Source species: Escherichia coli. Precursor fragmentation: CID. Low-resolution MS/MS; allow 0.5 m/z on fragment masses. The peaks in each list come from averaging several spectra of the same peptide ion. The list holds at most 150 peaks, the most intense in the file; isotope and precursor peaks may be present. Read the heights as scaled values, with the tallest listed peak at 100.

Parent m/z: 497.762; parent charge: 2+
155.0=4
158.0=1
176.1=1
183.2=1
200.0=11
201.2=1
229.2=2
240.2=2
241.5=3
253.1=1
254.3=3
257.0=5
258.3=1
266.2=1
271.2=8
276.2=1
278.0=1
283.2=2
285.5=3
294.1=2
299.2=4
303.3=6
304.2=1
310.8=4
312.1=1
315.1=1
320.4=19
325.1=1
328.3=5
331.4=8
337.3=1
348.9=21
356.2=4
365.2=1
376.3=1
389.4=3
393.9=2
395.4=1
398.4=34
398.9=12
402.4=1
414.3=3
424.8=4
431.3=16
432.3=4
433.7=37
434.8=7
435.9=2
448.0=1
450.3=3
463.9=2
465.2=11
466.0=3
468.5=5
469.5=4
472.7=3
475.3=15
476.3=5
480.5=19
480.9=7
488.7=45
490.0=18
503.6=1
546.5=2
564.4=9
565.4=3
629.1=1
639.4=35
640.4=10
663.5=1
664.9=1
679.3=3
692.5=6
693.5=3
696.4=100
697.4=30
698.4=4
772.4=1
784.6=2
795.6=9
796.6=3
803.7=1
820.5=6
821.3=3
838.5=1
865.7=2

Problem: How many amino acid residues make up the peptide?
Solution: Residue count: 10.

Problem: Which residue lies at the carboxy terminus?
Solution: R, that is, arginine.

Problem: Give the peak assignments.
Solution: 303.3 (y2 +QR) | 431.3 (y3 +Q) | 639.4 (y5 +HA) | 320.4 (y5++) | 696.4 (y6 +G) | 348.9 (y6++) | 795.6 (y7 +V) | 398.4 (y7++) | 433.7 (y8++ +A) | 299.2 (b4) | 356.2 (b5 +G) | 564.4 (b7 +HA) | 692.5 (b8 +Q) | 820.5 (b9 +Q) | 414.3 (y3-NH3) | 475.3 (b6-H2O) | 271.2 (a4) | 328.3 (a5) | 488.7 (precursor-H2O++) | 432.3 (y3 13C) | 476.3 (b6-H2O 13C) | 565.4 (b7 13C) | 640.4 (y5 13C) | 693.5 (b8 13C) | 697.4 (y6 13C) | 796.6 (y7 13C)

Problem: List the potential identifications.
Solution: GAAVGHAQQR [0.99]

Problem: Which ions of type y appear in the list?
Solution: y2, y3, y5, y6, y7 and y8.